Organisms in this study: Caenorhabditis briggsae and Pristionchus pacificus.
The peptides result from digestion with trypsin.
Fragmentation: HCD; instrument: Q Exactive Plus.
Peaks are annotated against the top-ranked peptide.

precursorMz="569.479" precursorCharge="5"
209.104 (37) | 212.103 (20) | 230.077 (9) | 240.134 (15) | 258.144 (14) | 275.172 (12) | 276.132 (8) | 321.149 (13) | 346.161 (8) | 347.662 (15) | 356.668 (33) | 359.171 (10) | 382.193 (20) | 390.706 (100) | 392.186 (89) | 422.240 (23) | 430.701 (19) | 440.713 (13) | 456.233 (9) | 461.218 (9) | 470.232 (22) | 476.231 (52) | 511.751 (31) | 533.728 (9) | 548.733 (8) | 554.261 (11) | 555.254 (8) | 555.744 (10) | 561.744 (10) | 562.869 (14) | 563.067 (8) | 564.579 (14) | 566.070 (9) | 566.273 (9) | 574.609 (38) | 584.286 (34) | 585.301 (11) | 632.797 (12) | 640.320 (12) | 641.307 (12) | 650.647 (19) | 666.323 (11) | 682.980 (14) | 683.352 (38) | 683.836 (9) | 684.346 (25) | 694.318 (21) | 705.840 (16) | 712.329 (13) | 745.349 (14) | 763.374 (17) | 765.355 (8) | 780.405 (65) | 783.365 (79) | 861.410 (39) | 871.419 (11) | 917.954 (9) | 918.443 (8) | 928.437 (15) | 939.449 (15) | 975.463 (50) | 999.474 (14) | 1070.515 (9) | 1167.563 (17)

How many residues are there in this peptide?
Number of residues: 26.

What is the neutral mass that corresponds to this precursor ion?
It is 2842.359 Da, since (m/z − 1.00728) × 5 gives that value.

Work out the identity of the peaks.
390.706: y6++
392.186: b8++
783.365: b8
780.405: y6
476.231: b10++
975.463: b19++
861.410: b17++
683.352: y5
574.609: b17+++
209.104: b2
356.668: b7++
511.751: b11++
422.240: y3
694.318: b7-H2O
212.103: internal-NP
382.193: y6-NH3++
650.647: b19+++
763.374: y6-NH3
347.662: b7-H2O++
240.134: internal-AAP
258.144: y2-NH3
440.713: b9++
712.329: b7
321.149: b6++
275.172: y2
666.323: y5-NH3
554.261: b5
359.171: internal-PNF
230.077: internal-DN
917.954: b18++
456.233: b14+++
683.836: b14++
566.273: prec-NH3^5 M+1
566.070: prec-NH3^5
276.132: internal-FQ
346.161: b3
765.355: b8-H2O

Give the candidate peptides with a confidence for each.
AHHAHSAAPAASTRPEELDNPNFFQK, confident

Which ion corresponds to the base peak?
The m/z 390.706 peak is y6++, meaning the last 6 residues (PNFFQK), charge 2+.

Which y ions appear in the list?
y2, y3, y5 and y6.